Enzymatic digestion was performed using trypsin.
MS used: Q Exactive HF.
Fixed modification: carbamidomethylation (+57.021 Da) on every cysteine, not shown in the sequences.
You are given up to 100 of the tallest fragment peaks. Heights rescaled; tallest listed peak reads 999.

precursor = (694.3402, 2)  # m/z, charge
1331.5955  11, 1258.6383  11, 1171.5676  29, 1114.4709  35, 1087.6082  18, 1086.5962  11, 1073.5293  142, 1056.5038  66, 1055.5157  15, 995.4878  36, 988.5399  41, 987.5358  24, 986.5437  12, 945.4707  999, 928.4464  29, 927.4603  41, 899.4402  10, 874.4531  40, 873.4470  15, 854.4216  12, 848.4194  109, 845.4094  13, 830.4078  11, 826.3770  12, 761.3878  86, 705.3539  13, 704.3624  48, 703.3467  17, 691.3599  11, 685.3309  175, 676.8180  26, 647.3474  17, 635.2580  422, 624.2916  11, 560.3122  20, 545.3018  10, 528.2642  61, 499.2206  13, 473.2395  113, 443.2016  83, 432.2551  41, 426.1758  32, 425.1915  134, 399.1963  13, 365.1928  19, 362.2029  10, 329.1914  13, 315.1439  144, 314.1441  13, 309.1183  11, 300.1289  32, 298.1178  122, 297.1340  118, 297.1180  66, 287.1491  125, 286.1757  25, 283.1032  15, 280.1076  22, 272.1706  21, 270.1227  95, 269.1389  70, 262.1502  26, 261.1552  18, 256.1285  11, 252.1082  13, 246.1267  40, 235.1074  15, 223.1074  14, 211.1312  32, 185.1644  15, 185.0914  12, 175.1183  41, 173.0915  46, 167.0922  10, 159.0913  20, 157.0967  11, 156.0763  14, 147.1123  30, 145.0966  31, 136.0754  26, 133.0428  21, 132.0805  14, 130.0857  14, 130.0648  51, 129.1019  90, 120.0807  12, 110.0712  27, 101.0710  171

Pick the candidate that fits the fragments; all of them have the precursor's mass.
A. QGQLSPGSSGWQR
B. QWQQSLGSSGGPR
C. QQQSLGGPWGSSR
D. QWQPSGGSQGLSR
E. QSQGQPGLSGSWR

D, sequence QWQPSGGSQGLSR. Matched b and y fragment ions: 2 for A, 8 for B, 2 for C, 13 for D and 2 for E.

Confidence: 99%
Annotated peaks:
101.0710 a1
157.0967 PS-CO internal
159.0913 Imm-W
175.1183 y1
185.0914 PS internal
262.1502 y2
287.1491 a2
297.1340 b2-H2O
298.1178 b2-NH3
315.1439 b2
425.1915 b3-H2O
426.1758 b3-NH3
432.2551 y4
443.2016 b3
473.2395 y10^2
528.2642 y11-H2O^2
560.3122 y5
647.3474 y6
685.3309 p-H2O^2
704.3624 y7
761.3878 y8
830.4078 y9-H2O
848.4194 y9
927.4603 y10-H2O
928.4464 y10-NH3
945.4707 y10
1055.5157 y11-H2O
1056.5038 y11-NH3
1073.5293 y11